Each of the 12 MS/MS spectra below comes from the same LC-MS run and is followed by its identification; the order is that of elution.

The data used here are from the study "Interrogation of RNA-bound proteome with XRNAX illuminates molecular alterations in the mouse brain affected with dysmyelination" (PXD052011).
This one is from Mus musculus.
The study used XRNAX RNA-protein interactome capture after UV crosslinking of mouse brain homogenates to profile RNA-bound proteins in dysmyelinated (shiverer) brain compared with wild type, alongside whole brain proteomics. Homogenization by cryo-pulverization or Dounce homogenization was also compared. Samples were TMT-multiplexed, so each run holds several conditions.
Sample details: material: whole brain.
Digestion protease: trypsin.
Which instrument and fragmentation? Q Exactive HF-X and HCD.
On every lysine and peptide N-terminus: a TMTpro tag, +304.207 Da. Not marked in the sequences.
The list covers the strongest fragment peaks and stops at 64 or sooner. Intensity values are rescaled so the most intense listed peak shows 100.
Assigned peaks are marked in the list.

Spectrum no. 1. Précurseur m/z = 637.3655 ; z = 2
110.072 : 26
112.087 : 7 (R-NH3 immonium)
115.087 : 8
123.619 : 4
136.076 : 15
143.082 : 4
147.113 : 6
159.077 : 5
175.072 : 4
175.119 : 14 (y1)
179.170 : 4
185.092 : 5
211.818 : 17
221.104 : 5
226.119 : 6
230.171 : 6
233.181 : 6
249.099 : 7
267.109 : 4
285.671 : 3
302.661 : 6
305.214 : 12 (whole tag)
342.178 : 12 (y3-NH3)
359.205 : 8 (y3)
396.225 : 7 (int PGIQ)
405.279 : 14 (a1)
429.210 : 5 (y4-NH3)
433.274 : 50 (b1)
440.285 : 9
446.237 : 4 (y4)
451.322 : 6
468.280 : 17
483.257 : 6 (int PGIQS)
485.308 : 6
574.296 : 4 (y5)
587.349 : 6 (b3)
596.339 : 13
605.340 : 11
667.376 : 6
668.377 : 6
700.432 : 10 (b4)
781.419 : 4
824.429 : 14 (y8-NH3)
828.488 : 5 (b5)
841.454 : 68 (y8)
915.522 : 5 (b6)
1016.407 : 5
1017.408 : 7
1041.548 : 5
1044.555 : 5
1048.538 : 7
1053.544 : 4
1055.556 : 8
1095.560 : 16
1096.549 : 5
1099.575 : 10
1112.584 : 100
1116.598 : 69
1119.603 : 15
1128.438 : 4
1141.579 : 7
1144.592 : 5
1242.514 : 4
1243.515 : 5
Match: QPGIQSPSR (firm, 99%)

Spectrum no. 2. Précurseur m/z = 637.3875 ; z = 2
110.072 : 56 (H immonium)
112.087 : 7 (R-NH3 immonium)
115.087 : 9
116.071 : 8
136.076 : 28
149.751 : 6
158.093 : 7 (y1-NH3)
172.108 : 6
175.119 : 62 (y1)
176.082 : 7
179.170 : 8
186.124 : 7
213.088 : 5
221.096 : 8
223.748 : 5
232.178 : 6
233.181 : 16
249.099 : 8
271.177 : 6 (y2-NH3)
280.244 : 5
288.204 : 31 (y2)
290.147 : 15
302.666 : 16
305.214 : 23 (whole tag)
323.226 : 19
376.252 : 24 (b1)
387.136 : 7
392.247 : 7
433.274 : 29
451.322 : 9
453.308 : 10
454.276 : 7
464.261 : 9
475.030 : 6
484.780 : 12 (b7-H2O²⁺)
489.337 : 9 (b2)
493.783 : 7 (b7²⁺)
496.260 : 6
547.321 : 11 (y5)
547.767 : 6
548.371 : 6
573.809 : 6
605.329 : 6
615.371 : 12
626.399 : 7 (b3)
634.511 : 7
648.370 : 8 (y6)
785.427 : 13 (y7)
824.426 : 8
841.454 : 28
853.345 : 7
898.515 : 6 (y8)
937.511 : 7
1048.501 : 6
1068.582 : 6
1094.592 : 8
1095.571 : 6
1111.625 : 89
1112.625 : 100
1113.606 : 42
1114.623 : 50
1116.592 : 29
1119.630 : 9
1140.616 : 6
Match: ALHTTASLR (good, 90%)

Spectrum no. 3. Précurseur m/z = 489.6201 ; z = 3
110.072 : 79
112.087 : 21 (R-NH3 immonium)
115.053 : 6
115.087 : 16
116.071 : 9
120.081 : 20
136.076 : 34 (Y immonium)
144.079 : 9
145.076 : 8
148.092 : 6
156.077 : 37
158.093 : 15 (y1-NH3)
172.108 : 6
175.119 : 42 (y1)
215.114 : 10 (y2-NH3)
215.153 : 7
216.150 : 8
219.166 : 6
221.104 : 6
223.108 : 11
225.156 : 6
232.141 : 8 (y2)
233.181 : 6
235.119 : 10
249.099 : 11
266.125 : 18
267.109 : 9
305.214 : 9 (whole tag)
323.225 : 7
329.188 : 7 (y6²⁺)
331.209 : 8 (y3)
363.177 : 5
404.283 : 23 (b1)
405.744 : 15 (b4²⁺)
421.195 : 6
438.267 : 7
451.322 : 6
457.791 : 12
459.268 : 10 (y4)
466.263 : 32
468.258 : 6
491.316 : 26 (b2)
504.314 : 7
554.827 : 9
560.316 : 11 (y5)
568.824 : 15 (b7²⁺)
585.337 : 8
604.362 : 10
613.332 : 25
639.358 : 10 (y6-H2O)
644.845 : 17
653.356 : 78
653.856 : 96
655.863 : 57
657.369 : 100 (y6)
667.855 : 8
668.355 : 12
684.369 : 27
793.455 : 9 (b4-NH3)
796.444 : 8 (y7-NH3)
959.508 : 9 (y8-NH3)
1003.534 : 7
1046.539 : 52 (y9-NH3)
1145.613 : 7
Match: VSYRPTQVGR (firm, 99%)

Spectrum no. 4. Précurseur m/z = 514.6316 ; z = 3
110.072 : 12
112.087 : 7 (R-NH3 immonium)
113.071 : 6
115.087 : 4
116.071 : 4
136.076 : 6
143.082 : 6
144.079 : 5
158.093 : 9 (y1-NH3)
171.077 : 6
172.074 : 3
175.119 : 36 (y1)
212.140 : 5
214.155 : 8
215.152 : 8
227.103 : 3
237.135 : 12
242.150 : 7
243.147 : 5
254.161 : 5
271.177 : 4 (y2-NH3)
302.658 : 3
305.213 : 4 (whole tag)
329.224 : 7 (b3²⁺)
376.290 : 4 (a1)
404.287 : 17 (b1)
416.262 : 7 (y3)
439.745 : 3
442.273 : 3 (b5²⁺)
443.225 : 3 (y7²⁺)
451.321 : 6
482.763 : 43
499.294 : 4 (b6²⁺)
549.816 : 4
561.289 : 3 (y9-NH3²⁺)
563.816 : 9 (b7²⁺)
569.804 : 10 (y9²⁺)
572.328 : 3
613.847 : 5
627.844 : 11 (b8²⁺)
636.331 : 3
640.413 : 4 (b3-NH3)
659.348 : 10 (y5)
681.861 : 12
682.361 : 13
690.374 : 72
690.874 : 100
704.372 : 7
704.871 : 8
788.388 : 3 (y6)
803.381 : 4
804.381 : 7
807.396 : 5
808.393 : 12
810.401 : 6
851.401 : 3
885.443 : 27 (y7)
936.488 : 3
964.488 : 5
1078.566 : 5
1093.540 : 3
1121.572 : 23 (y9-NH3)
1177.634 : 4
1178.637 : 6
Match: VPRPENEQLR (firm, 99%)

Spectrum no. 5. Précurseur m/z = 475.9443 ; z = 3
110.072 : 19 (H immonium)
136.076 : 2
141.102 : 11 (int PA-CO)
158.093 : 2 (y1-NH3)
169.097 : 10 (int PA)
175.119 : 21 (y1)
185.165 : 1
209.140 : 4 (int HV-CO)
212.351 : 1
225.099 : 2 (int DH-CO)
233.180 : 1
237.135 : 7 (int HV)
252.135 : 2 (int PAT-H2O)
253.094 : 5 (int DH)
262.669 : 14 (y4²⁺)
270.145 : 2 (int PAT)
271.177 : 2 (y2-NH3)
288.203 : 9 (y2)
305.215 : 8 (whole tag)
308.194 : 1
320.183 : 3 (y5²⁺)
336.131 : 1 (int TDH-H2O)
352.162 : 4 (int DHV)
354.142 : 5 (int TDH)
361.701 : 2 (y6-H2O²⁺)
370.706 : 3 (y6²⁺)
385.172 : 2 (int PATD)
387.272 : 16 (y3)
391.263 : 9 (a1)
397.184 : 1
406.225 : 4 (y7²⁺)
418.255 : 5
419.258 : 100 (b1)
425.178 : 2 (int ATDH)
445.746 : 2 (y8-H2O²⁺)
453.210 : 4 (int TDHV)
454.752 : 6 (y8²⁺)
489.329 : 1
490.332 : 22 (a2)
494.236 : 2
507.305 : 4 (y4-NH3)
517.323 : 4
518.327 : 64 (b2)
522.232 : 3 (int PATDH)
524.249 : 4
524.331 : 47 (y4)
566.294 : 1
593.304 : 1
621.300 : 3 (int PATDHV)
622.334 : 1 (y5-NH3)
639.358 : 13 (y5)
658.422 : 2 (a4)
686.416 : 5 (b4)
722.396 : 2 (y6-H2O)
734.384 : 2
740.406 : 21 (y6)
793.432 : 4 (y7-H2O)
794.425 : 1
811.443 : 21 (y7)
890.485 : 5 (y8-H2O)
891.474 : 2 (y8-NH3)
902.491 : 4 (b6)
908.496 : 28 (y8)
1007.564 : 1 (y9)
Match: NVPATDHVIR (firm, 99%)

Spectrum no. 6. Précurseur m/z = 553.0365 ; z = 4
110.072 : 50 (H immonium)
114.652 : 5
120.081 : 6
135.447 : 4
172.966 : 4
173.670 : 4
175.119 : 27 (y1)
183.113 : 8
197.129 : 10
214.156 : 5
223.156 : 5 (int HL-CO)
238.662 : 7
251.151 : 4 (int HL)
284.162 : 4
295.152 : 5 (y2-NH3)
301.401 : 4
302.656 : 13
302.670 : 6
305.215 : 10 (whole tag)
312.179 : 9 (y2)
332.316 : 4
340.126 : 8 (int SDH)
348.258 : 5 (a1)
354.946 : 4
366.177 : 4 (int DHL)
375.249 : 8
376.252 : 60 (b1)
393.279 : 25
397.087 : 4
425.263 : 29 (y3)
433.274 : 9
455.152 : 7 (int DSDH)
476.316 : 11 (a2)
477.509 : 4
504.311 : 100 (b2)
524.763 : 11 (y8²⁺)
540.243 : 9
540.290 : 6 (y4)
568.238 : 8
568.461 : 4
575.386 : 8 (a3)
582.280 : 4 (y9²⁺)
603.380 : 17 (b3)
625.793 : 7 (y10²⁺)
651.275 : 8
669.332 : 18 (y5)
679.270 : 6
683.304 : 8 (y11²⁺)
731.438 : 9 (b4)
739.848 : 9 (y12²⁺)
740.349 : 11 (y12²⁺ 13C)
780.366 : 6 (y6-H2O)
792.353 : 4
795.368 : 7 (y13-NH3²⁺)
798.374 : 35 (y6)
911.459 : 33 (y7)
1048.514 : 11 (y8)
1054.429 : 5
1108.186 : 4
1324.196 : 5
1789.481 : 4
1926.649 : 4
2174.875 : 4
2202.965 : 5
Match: AQVQLDSDHLEEDIHR (firm, 99%)

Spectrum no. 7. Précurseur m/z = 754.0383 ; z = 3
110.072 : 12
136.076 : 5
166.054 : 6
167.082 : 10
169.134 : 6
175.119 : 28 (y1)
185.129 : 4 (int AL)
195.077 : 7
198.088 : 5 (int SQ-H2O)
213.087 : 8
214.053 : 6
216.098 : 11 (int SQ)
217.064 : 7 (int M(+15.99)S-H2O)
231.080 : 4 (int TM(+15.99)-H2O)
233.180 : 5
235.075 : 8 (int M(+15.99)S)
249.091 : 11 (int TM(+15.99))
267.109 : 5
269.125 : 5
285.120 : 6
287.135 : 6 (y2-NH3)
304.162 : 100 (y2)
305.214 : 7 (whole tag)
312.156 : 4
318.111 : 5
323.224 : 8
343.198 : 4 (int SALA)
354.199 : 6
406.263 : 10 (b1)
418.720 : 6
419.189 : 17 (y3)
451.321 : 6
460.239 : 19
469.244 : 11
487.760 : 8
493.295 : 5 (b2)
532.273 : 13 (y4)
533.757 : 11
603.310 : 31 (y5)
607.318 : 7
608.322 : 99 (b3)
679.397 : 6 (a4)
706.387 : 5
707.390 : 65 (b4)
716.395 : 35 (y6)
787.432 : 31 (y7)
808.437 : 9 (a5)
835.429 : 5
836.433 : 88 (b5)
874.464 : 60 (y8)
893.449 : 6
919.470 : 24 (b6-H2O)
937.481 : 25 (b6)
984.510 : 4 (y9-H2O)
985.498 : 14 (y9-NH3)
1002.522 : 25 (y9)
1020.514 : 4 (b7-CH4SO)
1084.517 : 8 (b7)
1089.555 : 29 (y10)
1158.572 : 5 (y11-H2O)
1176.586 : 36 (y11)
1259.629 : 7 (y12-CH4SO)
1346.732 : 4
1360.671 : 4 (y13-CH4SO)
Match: TSDVETM(+15.99)SSQSALALDER (firm, 99%)

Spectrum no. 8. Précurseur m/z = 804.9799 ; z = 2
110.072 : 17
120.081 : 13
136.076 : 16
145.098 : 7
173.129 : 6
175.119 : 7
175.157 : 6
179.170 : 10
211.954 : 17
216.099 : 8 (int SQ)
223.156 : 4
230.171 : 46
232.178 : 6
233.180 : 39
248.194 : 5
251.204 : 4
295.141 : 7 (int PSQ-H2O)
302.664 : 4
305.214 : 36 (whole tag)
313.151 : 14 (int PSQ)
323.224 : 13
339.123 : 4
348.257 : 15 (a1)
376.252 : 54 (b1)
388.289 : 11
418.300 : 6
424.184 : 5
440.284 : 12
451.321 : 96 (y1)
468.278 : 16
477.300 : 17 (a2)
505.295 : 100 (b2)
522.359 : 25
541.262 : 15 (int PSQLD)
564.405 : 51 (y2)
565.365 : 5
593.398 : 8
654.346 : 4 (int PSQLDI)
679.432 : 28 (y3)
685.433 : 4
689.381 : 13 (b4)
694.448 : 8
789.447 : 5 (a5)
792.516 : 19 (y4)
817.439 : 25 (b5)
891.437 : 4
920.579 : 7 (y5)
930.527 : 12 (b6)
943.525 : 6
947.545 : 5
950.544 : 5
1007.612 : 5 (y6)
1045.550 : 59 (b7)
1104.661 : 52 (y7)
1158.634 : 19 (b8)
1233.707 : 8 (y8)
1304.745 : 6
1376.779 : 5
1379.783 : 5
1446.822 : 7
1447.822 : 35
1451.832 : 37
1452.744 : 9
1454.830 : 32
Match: AEPSQLDIK (firm, 99%)

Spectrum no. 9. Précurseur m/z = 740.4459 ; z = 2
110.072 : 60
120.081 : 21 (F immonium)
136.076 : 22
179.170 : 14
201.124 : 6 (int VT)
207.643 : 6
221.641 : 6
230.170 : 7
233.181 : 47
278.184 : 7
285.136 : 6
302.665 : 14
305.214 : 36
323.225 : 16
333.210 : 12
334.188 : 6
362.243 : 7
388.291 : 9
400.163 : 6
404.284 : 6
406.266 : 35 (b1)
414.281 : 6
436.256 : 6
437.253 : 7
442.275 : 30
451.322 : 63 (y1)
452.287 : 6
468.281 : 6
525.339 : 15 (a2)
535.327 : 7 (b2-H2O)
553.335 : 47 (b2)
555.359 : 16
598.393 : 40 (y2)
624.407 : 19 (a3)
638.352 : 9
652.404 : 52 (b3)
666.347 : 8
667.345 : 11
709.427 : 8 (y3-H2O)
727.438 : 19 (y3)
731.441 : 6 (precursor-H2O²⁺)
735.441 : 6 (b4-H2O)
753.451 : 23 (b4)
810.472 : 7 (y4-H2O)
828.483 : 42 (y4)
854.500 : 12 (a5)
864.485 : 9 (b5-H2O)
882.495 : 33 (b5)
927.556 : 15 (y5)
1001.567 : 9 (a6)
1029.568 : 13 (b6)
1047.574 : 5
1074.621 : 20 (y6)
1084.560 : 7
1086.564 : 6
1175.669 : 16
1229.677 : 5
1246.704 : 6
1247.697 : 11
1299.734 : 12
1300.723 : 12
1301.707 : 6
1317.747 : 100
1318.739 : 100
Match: TFVTEFK (firm, 99%)

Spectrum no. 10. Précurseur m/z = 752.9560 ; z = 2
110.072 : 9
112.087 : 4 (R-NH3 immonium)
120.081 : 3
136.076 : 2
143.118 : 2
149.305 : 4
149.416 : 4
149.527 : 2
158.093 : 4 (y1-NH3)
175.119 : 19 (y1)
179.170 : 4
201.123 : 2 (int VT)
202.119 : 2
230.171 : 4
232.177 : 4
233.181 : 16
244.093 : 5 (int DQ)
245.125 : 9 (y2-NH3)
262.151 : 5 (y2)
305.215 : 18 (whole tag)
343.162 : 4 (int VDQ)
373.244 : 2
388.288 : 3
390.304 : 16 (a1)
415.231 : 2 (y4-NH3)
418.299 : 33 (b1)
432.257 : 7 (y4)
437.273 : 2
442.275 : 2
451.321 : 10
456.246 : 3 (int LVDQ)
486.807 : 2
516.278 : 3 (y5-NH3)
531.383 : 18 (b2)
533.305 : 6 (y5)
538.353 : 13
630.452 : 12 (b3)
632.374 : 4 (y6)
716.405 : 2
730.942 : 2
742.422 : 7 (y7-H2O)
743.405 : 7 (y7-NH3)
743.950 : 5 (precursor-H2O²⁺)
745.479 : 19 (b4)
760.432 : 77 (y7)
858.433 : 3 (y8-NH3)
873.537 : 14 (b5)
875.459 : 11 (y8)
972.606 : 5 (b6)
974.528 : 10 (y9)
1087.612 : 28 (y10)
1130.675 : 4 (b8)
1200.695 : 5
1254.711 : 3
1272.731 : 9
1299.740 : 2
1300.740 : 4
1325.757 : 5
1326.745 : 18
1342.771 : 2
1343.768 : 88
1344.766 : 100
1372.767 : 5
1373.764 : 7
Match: ILVDQVTGISR (firm, 99%)

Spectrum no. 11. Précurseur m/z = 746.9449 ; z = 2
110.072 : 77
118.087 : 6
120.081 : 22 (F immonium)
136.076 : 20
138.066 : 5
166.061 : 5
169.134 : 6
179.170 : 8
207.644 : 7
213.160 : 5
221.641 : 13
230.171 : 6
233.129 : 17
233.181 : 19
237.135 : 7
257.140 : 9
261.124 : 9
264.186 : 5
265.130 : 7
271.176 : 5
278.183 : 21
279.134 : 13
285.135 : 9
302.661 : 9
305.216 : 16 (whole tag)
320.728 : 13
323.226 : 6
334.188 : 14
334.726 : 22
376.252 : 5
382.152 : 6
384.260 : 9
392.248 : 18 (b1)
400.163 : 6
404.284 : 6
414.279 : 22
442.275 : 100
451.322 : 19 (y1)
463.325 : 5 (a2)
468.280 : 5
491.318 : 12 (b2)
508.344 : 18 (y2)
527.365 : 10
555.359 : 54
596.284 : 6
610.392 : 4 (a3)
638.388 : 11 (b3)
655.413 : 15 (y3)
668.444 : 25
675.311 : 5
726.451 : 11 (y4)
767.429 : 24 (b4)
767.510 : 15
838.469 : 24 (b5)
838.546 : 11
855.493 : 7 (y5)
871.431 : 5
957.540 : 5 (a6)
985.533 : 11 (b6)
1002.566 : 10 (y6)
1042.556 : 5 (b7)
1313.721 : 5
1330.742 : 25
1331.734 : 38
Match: SVFEAFGK (good, 90%)

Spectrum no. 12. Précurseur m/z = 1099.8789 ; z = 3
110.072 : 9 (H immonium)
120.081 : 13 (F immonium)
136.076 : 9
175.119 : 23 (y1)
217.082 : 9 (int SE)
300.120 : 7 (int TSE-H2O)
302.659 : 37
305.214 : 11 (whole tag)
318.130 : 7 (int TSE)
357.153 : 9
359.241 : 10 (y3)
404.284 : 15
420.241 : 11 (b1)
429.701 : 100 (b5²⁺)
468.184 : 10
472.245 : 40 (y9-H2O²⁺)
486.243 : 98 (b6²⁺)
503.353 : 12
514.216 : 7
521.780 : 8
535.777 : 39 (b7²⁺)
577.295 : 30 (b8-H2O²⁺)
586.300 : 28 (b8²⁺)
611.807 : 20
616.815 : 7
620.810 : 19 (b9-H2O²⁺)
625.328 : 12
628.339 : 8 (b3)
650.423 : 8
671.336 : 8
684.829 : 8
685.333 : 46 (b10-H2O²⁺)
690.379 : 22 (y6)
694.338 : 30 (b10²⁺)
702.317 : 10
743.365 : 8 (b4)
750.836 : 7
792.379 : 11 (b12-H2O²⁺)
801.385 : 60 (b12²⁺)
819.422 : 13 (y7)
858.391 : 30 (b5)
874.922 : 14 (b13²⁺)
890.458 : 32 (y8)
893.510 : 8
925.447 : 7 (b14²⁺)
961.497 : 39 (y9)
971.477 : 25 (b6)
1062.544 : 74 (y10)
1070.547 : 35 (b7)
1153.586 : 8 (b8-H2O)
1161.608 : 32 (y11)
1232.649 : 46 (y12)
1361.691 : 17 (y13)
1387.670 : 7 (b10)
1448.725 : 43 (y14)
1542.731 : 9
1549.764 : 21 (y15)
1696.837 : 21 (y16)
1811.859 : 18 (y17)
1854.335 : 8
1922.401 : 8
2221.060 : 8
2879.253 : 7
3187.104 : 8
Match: DAHDDIVTSEVDFTSEAVTAAETTEALR (firm, 99%)